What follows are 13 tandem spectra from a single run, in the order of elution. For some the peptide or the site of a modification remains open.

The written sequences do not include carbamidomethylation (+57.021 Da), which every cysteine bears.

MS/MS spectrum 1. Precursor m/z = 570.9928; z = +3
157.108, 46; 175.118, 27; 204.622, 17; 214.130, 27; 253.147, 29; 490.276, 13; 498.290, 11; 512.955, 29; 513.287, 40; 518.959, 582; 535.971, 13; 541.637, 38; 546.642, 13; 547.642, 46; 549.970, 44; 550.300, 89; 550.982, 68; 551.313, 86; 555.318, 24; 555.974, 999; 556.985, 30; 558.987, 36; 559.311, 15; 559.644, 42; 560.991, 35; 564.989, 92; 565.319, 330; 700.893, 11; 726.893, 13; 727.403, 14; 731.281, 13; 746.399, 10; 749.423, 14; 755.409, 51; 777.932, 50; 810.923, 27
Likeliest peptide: no peptide assigned
Neutral mass: 1709.957 Da

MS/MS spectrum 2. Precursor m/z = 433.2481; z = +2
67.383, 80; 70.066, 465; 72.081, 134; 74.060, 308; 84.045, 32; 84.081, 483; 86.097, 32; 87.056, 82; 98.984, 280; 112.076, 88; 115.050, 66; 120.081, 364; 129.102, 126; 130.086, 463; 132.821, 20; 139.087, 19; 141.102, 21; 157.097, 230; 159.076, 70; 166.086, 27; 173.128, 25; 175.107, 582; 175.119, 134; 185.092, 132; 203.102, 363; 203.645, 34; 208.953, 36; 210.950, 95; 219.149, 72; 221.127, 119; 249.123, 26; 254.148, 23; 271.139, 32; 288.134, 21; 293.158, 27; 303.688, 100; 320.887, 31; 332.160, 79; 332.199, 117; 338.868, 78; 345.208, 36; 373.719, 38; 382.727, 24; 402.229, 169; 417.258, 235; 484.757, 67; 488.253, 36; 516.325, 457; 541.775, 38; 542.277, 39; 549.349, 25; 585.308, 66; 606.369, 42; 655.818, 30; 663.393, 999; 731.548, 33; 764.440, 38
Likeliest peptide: not identified
Neutral mass: 864.482 Da

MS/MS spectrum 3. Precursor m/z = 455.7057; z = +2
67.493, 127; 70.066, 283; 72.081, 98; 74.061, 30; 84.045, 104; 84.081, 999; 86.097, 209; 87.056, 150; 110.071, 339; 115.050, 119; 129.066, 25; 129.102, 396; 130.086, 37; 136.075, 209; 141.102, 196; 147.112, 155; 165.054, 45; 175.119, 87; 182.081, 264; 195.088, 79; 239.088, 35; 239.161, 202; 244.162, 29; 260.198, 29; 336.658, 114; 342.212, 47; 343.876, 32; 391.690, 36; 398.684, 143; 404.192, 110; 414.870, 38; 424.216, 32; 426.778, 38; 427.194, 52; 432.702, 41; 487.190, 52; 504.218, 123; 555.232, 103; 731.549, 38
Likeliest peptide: no confident match
Neutral mass: 909.397 Da

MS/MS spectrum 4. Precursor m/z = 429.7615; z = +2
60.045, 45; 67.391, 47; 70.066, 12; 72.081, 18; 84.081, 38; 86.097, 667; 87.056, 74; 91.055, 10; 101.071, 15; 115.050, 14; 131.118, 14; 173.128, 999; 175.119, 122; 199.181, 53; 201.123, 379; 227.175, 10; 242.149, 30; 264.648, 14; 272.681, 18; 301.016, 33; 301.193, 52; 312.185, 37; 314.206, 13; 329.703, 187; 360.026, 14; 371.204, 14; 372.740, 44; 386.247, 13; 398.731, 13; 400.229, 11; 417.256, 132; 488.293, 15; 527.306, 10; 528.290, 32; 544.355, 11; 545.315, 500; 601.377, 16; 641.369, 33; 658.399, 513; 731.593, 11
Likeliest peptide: TVIGK(gg)AR
Confidence: about even
Other candidates: TVIGAK(gg)R (less likely)
Neutral mass: 857.508 Da
Explained peaks under the best match: 72.081 [immonium V], 86.097 [immonium L/I], 173.128 [a2], 175.119 [y1], 201.123 [b2], 264.648 [y4-NH3²⁺], 314.206 [b3], 329.703 [y5²⁺], 371.204 [internal GK(gg)A], 488.293 [y3], 527.306 [y4-H2O], 528.290 [y4-NH3], 545.315 [y4], 641.369 [y5-NH3], 658.399 [y5]

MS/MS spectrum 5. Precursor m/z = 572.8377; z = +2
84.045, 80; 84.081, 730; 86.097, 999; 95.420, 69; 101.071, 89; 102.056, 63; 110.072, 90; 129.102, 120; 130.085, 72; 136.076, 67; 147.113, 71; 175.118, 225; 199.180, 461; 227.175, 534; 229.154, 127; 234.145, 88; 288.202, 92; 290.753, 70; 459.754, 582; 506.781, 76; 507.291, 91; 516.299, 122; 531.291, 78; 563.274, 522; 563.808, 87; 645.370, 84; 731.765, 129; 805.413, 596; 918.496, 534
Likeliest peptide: LLIK(gg)GNSASK
Confidence: highly likely
PTMs: a diglycine remnant of ubiquitin on K4
Elemental formula: C49H89N15O16
Monoisotopic mass: 1143.6612 Da
Matched intensity: 79%
Source protein: HAUS augmin-like complex subunit 5 (Haus5, Q9D786)
Protein positions: 402-411
Organism: Mus musculus
Neutral mass: 1143.661 Da
Explained peaks: 84.081 [immonium K-NH3], 86.097 [immonium L/I], 129.102 [y1-H2O], 130.085 [y1-NH3], 147.113 [y1], 199.180 [a2], 227.175 [b2], 234.145 [y2], 459.754 [y8²⁺], 507.291 [y9-H2O²⁺], 516.299 [y9²⁺], 563.274 [y6], 805.413 [y7], 918.496 [y8]

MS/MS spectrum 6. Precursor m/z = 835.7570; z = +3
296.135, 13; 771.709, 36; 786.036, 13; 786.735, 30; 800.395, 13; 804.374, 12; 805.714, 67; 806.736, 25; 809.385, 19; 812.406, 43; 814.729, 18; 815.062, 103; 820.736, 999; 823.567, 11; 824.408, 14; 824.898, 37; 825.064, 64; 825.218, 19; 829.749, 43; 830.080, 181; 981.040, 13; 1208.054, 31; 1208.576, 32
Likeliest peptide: no confident match
Neutral mass: 2504.249 Da

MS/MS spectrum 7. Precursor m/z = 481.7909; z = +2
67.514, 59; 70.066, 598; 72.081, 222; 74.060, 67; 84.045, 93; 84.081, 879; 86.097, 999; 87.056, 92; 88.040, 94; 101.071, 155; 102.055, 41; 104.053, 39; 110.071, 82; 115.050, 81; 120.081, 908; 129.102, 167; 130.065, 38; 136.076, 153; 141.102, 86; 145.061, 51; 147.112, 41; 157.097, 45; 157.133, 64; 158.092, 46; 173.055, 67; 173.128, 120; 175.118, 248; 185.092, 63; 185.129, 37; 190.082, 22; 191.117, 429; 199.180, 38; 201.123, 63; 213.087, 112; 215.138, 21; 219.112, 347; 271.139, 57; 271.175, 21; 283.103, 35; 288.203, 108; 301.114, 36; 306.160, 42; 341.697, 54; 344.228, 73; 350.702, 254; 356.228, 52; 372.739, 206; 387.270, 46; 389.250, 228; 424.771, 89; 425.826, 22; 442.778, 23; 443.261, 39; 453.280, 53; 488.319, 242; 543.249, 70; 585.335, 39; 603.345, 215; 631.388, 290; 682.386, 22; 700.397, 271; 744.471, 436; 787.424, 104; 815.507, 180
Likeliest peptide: FALK(gg)TLR
Confidence: highly likely
PTMs: a diglycine remnant of ubiquitin on K4
Elemental formula: C44H75N13O11
Monoisotopic mass: 961.5709 Da
Matched intensity: 47%
Source protein: Large ribosomal subunit protein uL30 (Rpl7, P14148)
Protein positions: 59-65
Organism: Mus musculus
Neutral mass: 961.567 Da
Explained peaks: 74.060 [immonium T], 86.097 [immonium L/I], 120.081 [immonium F], 157.133 [internal AL-CO], 158.092 [y1-NH3], 175.118 [y1], 185.129 [internal AL], 191.117 [a2], 215.138 [internal TL], 219.112 [b2], 271.175 [y2-NH3], 288.203 [y2], 356.228 [internal LK(gg)], 372.739 [y5²⁺], 389.250 [y3], 631.388 [y4], 744.471 [y5], 815.507 [y6]

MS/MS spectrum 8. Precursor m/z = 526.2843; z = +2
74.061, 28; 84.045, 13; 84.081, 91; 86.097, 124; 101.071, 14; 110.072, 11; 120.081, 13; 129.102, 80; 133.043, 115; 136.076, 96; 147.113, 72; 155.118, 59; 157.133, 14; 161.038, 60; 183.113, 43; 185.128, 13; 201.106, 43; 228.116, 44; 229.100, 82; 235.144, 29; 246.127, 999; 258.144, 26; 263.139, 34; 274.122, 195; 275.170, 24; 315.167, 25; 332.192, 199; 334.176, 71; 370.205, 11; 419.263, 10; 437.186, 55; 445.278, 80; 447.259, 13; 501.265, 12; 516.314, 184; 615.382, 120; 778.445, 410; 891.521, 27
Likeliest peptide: ICYAINLGK
Confidence: less likely
Neutral mass: 1050.554 Da
Explained peaks: 84.081 [immonium K-NH3], 86.097 [immonium L/I], 129.102 [y1-H2O], 133.043 [immonium C(cam)], 136.076 [immonium Y], 147.113 [y1], 157.133 [internal AI-CO], 185.128 [internal AI], 246.127 [a2], 274.122 [b2], 437.186 [b3], 615.382 [y6], 778.445 [y7]

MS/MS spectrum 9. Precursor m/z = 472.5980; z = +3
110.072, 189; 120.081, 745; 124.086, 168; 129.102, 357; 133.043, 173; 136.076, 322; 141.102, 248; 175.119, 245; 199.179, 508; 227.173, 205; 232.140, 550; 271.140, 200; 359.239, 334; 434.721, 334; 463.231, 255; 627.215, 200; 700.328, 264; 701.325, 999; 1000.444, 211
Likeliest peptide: no confident match
Neutral mass: 1414.772 Da

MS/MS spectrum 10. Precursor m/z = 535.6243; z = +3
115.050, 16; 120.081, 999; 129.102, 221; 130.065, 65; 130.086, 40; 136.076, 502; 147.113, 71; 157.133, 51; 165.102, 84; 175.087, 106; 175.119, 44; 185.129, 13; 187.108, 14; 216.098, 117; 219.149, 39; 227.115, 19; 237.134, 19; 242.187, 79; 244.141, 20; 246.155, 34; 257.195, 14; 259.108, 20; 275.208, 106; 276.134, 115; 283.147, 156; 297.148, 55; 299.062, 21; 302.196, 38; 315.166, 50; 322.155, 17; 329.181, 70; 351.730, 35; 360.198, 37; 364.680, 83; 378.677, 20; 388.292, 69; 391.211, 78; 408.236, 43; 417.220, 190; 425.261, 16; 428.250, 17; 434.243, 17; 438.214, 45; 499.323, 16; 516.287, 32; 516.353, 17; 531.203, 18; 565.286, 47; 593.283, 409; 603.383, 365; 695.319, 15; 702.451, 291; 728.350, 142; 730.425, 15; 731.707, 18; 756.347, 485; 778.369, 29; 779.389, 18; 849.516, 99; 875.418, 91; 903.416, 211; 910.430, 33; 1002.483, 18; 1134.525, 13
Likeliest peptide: KIPFK(gg)M(ox)VDVGGQR
Confidence: less likely
Neutral mass: 1603.851 Da
Explained peaks: 120.081 [immonium F], 175.119 [y1], 242.187 [b2], 360.198 [y3], 417.220 [y4], 516.287 [y5]

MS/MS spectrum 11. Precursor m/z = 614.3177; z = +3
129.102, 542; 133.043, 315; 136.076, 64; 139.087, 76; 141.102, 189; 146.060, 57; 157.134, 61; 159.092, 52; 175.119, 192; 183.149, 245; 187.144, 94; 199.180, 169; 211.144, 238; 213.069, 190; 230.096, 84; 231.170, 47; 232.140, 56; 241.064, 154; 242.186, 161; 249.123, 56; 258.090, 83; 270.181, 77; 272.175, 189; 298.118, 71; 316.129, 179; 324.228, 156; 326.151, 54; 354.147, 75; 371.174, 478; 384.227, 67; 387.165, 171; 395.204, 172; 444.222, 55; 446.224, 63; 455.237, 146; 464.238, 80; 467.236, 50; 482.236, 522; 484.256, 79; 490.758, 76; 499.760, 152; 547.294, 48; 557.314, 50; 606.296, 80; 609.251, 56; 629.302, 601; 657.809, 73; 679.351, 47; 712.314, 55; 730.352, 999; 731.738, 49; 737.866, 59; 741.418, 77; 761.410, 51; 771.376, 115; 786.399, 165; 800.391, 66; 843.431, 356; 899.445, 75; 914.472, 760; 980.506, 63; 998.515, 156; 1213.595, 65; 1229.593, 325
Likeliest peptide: no peptide assigned
Neutral mass: 1839.931 Da

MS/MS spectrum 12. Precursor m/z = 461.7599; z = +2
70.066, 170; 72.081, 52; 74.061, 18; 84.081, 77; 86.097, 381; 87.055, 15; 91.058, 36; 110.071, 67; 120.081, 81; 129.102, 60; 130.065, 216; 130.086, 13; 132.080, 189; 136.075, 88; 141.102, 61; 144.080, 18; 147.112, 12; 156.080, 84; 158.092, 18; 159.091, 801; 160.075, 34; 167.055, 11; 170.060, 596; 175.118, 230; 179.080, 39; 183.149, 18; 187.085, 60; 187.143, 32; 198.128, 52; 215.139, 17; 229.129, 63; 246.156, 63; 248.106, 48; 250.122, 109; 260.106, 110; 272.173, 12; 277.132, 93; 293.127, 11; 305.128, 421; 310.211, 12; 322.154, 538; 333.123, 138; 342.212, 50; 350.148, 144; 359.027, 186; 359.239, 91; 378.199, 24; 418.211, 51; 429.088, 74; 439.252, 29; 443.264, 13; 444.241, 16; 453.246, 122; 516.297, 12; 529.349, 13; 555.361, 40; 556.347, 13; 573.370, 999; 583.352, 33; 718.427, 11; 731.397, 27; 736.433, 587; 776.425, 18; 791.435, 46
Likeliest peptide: WYLTLAR
Confidence: highly likely
PTMs: none
Elemental formula: C45H67N11O10
Monoisotopic mass: 921.5072 Da
Matched intensity: 56%
Source protein: Methylsterol monooxygenase 1 (Msmo1, Q9CRA4)
Protein positions: 135-141
Organism: Mus musculus
Neutral mass: 921.505 Da
Explained peaks: 74.061 [immonium T], 86.097 [immonium L/I], 136.075 [immonium Y], 158.092 [y1-NH3], 159.091 [immonium W], 175.118 [y1], 187.143 [internal LT-CO], 215.139 [internal LT], 229.129 [y2-NH3], 246.156 [y2], 322.154 [a2], 342.212 [y3-NH3], 350.148 [b2], 359.239 [y3], 378.199 [internal YLT], 443.264 [y4-NH3], 453.246 [p-NH3²⁺], 555.361 [y5-H2O], 556.347 [y5-NH3], 573.370 [y5], 718.427 [y6-H2O], 736.433 [y6]

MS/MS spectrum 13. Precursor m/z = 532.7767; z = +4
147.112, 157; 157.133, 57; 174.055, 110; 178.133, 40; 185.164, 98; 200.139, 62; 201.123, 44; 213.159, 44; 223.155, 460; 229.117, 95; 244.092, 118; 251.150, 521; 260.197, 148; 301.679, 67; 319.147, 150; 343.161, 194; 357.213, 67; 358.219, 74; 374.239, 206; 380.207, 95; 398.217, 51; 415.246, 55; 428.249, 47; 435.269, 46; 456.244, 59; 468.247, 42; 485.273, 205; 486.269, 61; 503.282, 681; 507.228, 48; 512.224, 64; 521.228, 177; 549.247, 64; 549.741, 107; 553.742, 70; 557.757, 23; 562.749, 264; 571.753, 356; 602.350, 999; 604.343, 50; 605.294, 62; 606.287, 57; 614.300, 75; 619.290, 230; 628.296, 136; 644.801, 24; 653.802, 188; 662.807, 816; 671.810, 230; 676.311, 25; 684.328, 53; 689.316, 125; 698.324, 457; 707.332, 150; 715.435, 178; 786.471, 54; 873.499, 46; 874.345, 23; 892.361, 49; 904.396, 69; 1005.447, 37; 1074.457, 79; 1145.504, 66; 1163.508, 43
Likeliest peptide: unknown
Neutral mass: 2127.078 Da

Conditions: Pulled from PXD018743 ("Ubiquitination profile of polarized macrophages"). The specimen is from Mus musculus. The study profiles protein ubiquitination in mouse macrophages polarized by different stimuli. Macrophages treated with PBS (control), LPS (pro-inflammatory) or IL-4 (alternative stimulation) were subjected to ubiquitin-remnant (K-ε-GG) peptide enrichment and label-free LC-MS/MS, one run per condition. Experimental condition: material: macrophages; treatment: interleukin-4; extract: K-ε-GG ubiquitin remnant peptide enrichment. The digest was prepared with trypsin. Instrument: Q Exactive (fragmentation by HCD).